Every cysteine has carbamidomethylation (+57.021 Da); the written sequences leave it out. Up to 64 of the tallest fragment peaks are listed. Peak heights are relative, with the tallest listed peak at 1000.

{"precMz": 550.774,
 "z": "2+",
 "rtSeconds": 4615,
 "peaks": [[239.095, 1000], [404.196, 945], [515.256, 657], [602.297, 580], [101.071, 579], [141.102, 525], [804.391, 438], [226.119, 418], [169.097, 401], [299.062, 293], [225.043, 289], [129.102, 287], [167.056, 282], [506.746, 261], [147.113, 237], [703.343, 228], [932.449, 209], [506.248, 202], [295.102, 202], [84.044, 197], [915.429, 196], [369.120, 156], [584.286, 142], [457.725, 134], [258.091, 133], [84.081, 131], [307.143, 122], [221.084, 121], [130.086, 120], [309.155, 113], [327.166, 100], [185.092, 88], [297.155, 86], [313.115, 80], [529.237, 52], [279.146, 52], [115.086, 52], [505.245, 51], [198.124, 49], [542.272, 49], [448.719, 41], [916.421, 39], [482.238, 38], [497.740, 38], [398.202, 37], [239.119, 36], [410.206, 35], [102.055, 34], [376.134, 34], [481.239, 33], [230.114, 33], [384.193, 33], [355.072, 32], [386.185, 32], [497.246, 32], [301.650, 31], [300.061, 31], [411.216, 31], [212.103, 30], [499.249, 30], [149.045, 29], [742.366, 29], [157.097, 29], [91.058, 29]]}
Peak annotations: y1 +K = 147.113, y2 +C = 307.143, y3 +P = 404.196, y4 +T = 505.245, y5 +P = 602.297, y5^2 = 301.650, y6 +T = 703.343, y7 +T = 804.391, y8 +Q = 932.449, y9^2 +P = 515.256, b2 +AP = 169.097, b3 +Q = 297.155, b4 +T = 398.202, b5 +T = 499.249, y1-H2O = 129.102, y1-NH3 = 130.086, y3-H2O = 386.185, y5-H2O = 584.286, y8-NH3 = 915.429, y8-H2O^2 = 457.725, y9-H2O^2 = 506.248, y9-NH3^2 = 506.746, b3-H2O = 279.146, b5-H2O = 481.239, a2 = 141.102, internal-PQ-CO = 198.124, internal-QT-H2O = 212.103, internal-PQ = 226.119, internal-QT = 230.114, internal-PC = 258.091, internal-PQT-H2O = 309.155, internal-PQT = 327.166, immonium Q-NH3 = 84.044, immonium K-NH3 = 84.081, immonium Q = 101.071
Sequence: APQTTPTPCK
ID confidence: 0.99
PTMs: only the fixed ones
Elemental formula: C46H77N13O16S
Calculated monoisotopic mass: 1099.5332 Da
Matched intensity: 71%
Bonds covered: 9 of 9
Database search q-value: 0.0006
Measured neutral mass: 1099.533 Da
Residues whose order the peaks leave open: none

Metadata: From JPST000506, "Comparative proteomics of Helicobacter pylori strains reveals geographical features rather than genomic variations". Experimental condition: organism: Helicobacter pylori. The proteins were cleaved with trypsin.